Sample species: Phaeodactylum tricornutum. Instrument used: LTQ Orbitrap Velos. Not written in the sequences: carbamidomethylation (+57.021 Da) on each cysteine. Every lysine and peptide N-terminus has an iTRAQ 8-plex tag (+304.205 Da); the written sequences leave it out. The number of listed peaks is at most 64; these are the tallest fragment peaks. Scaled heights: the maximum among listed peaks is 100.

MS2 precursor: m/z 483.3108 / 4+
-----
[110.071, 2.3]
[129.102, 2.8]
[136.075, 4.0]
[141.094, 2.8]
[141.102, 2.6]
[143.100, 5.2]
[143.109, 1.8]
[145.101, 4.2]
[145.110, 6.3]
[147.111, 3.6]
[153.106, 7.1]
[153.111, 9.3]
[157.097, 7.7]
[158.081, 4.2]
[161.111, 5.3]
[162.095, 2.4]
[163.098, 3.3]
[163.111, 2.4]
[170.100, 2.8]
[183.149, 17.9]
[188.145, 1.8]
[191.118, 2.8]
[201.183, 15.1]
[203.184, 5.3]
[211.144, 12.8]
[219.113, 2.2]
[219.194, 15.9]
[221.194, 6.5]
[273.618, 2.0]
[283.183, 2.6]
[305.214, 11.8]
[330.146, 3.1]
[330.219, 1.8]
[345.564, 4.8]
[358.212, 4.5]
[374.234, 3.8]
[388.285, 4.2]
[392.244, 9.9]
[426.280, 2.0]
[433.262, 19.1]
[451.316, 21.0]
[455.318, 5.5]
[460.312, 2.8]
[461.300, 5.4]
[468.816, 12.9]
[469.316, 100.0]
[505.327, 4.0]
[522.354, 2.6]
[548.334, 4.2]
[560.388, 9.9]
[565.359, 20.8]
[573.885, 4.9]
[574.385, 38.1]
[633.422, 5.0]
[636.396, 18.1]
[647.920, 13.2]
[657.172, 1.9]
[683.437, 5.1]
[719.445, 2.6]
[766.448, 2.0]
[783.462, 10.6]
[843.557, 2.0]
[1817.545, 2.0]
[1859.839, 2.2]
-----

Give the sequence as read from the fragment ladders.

In neutral form, the 4+ precursor at m/z 483.3108 has a mass of 1929.214 Da.

y series, C-terminal end first, starting from the mass of water plus a proton (19.018):
y1 451.316: +432.298 = K(+304.21)
y2 565.359: +114.043 = N
y3 636.396: +71.037 = A
y4 783.462: +147.066 = F
Remainder from the last y ion to MH+: 1146.76 = a gap that this step does not resolve

We read the b series from the N-terminus, starting from a proton (1.007):
b1 392.244: +391.237 = S with the terminal +304.21
b2 505.327: +113.083 = L/I

Joining the ladders at b 505.327 and y 783.462: 642.44 = a gap that this step does not resolve

That gives SL<gap 642.44>FANK; these steps do not settle the rest. I and L are not distinguished.

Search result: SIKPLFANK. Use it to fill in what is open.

The gap of 642.44 is K[iTRAQ8plex]PL, calculated 642.437.
Calculated mass 1929.218 Da; observed 1929.214 Da.

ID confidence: firm
Peaks accounted for: internal PL-CO (183.149), internal FA-CO (191.118), internal PL (211.144), internal FA (219.113), y2++ (283.183), tag ion (305.214), internal PLF (358.212), b1+ (392.244), y1+ (451.316), b3-H2O++ (460.312), b3++ (469.316), b2+ (505.327), y2-NH3+ (548.334), y2+ (565.359), b5++ (574.385), y3+ (636.396), b6++ (647.920), b7++ (683.437), y4+ (783.462)